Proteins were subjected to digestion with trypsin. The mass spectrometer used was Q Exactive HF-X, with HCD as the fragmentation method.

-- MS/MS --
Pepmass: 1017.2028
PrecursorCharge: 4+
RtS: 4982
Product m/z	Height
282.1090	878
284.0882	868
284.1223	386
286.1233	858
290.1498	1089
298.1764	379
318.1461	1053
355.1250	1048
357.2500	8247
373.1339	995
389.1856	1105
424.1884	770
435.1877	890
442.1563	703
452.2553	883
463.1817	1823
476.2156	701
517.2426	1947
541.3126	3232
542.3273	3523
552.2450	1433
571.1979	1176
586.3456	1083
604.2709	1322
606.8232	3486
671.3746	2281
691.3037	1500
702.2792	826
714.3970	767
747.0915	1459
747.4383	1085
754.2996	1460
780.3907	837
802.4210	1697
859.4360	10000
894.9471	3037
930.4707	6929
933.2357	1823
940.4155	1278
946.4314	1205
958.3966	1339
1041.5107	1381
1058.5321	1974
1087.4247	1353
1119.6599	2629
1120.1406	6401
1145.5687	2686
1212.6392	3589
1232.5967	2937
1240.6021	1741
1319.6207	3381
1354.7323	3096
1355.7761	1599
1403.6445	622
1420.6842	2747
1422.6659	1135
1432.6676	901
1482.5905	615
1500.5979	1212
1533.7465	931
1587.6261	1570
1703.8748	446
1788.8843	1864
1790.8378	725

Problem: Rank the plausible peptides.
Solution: DSPYYQGFESYYSPGYAQSSPGTLTSSSQAGMEGQPLK
Assignment confidence: 99%

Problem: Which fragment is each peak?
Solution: 282.1090: b3-H2O; 318.1461: internal PGY; 357.2500: y3; 389.1856: internal PGYA; 424.1884: internal PYY; 435.1877: a4; 463.1817: b4; 517.2426: internal PGYAQ; 542.3273: y5; 552.2450: internal PYYQ; 604.2709: internal PGYAQS; 671.3746: y6; 754.2996: b6; 802.4210: y7; 859.4360: y8; 894.9471: y18(2+); 930.4707: y9; 958.3966: b8; 1041.5107: y10-NH3; 1058.5321: y10; 1087.4247: b9; 1145.5687: y11; 1232.5967: y12; 1319.6207: y13; 1403.6445: y14-NH3; 1420.6842: y14; 1482.5905: b12-H2O; 1500.5979: b12; 1533.7465: y15; 1587.6261: b13; 1788.8843: y18

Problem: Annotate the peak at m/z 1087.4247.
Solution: Peak at m/z 1087.4247, assigned b9: the first 9 residues (DSPYYQGFE), charge 1+.

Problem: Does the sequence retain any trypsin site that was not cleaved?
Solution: Missed cleavages: none.

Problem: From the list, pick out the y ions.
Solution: y3, y5, y6, y7, y8, y9, y10, y11, y12, y13, y14, y15 and y18.